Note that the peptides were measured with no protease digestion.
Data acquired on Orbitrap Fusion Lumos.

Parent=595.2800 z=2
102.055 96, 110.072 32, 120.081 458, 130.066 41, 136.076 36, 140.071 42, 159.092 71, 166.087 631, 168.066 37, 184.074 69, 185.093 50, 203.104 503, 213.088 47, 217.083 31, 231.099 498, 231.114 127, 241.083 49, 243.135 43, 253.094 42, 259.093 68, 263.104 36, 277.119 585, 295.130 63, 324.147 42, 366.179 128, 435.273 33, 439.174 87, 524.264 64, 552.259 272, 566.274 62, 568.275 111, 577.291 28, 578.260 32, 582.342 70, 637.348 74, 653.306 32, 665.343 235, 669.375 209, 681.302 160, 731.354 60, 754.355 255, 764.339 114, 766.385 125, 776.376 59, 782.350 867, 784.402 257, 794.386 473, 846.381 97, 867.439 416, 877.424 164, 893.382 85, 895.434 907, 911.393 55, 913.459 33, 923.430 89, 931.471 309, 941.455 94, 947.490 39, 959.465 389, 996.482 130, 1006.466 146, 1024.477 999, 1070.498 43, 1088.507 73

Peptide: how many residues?
Number of residues: 9.

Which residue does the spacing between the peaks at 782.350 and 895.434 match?
A gap of 113.084 fits leucine or isoleucine (L/I), residue mass 113.084.

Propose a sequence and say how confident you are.
TEIDHWLEF
ID confidence: very high, 99%

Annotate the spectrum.
immonium E = 102.055 | immonium H = 110.072 | immonium F = 120.081 | immonium W = 159.092 | y1 = 166.087 | a2 = 203.104 | b2-H2O = 213.088 | b2 = 231.099 | int. EI = 243.135 | int. DH = 253.094 | y2-H2O = 277.119 | y2 = 295.130 | int. HW = 324.147 | y5++ = 366.179 | int. DHW = 439.174 | int. IDHW = 552.259 | int. HWLE = 566.274 | b5-H2O = 578.260 | y5 = 731.354 | a6 = 754.355 | b6-H2O = 764.339 | b6 = 782.350 | y6 = 846.381 | a7 = 867.439 | b7-H2O = 877.424 | b7 = 895.434 | y7-H2O = 941.455 | y7 = 959.465 | a8 = 996.482 | b8-H2O = 1006.466 | b8 = 1024.477 | y8-H2O = 1070.498 | y8 = 1088.507

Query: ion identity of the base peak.
What appears at m/z 1024.477 is b8, namely the first 8 residues (TEIDHWLE), charge 1+.

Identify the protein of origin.
Bifunctional glutamate/proline--tRNA ligase (EPRS1, P07814), residues 76 to 84.